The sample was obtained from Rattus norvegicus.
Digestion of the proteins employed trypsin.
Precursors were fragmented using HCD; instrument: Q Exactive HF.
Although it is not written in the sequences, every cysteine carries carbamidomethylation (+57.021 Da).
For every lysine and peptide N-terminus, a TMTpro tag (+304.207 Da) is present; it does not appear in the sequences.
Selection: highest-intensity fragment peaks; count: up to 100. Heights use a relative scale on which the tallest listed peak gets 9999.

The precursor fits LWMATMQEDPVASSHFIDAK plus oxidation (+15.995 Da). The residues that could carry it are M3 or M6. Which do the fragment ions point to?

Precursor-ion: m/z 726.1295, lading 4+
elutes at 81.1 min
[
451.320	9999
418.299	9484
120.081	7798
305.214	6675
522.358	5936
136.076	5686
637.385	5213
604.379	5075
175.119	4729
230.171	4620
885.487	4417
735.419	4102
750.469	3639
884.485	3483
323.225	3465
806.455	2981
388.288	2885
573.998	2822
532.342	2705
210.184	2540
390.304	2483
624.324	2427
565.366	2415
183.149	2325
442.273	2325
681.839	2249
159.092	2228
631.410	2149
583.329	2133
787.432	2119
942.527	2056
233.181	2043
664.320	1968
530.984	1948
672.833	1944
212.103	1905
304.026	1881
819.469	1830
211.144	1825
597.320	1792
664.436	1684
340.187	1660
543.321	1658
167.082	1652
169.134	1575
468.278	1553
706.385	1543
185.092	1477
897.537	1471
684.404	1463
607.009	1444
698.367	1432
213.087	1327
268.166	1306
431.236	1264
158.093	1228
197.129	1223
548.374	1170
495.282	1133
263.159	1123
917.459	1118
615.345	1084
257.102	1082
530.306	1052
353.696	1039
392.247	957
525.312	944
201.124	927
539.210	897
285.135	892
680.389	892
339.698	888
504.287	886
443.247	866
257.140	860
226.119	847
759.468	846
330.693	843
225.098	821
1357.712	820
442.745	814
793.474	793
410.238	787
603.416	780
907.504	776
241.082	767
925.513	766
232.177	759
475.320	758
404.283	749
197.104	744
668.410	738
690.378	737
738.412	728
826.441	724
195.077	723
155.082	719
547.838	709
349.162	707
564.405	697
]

Looking at b3 at 735.419, b4 at 806.455 and b5 at 907.504, the match is with M6, not with M3. Site: M6. Peptide: LWMATM(ox)QEDPVASSHFIDAK.

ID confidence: 90%
Explained peaks: 120.08 imm. F; 159.09 imm. W; 268.17 int(PVA); 305.21 cleaved tag; 390.30 a1; 418.30 b1; 451.32 y1; 522.36 y2; 604.38 b2; 637.39 y3; 735.42 b3; 738.41 y11++; 750.47 y4; 806.46 b4; 897.54 y5; 907.50 b5